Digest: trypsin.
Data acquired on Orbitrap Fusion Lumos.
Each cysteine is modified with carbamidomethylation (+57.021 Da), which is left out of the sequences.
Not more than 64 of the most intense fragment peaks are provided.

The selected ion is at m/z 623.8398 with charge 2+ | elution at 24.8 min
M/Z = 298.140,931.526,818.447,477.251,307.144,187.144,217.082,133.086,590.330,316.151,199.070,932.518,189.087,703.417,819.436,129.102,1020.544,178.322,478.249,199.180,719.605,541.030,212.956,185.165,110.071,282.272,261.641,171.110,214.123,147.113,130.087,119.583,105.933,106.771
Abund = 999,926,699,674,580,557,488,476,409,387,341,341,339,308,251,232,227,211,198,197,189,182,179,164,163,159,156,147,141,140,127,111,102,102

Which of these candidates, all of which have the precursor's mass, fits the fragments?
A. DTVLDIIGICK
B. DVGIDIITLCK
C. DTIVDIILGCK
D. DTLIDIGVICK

The answer is A.

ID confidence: 99%
Labelled peaks: 129.10 -> y(1)-H2O; 130.09 -> y(1)-NH3; 147.11 -> y(1); 189.09 -> a(2); 199.07 -> b(2)-H2O; 217.08 -> b(2); 298.14 -> b(3)-H2O; 307.14 -> y(2); 316.15 -> b(3); 477.25 -> y(4); 590.33 -> y(5); 703.42 -> y(6); 818.45 -> y(7); 931.53 -> y(8)